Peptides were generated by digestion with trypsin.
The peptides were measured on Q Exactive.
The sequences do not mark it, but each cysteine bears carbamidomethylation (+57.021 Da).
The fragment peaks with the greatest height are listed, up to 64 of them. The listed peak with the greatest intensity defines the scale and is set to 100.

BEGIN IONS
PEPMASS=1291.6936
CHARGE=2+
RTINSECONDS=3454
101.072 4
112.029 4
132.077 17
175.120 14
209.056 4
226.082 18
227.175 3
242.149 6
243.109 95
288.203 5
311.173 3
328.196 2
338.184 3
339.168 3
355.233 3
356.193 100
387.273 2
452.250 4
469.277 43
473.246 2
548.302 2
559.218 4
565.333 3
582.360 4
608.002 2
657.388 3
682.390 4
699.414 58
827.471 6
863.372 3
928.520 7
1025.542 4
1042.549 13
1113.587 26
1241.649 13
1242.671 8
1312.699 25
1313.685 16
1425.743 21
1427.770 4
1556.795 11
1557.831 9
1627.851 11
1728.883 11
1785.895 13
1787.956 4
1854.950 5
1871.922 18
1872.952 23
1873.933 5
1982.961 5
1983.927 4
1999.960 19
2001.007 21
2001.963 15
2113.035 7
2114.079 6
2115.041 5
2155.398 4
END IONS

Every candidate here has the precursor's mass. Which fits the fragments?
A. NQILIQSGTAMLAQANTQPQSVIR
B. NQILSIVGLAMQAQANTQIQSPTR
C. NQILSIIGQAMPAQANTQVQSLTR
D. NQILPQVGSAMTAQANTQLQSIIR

Answer A: NQILIQSGTAMLAQANTQPQSVIR. Matched ions (b and y): 21 for A, 5 for B, 5 for C and 6 for D.

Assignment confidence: 0.99
Peak identities: immonium Q 101.072, y1 175.120, b2-17 226.082, internal IL 227.175, internal QI 242.149, b2 243.109, y2 288.203, a3 328.196, b3-18 338.184, b3-17 339.168, internal QIL 355.233, b3 356.193, y3 387.273, b4-17 452.250, b4 469.277, b5-17 565.333, b5 582.360, y6-17 682.390, y6 699.414, y7 827.471, y8 928.520, y9-17 1025.542, y9 1042.549, y10 1113.587, y11 1241.649, y12 1312.699, y14 1556.795, y15 1627.851, y16 1728.883, y17 1785.895, y18-18 1854.950, y18 1872.952, y19 2001.007, y20 2114.079